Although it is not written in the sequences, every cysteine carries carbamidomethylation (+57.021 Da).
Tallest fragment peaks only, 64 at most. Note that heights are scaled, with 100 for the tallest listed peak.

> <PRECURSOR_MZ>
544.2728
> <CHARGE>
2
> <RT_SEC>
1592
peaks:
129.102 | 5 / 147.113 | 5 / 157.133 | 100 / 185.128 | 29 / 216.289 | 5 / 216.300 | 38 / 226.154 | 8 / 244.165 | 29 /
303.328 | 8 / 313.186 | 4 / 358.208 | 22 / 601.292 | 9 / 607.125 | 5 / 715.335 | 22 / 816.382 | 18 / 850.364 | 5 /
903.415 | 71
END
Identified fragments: y1-18 = 129.102, y1 = 147.113, a2 = 157.133, b2 = 185.128, y2-18 = 226.154, y2 = 244.165, y3 = 358.208, b6 = 601.292, y6 = 715.335, y7 = 816.382, y8 = 903.415
Likeliest peptide: ALSTNNENPK
Confidence: confident, 99%
Modified residues: none
Elemental formula: C44H74N14O18
Monoisotopic mass: 1086.5306 Da
Matched intensity: 83%
Bond coverage: 7 of 9
Precursor neutral mass: 1086.531 Da

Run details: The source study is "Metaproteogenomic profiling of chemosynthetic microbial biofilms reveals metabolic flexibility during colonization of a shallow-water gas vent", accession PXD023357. Conditions of this sample: organism: microbial mat metagenome (Epsilon- and Gammaproteobacteria); material: filamentous microbial biofilm; setting: shallow-water marine gas vent, about 3 m depth; extract: total protein, Laemmli buffer and urea, in-gel trypsin digest; method: label-free nanoLC-MS/MS, C18, Q Exactive HF, data-dependent acquisition. For digestion, trypsin was used.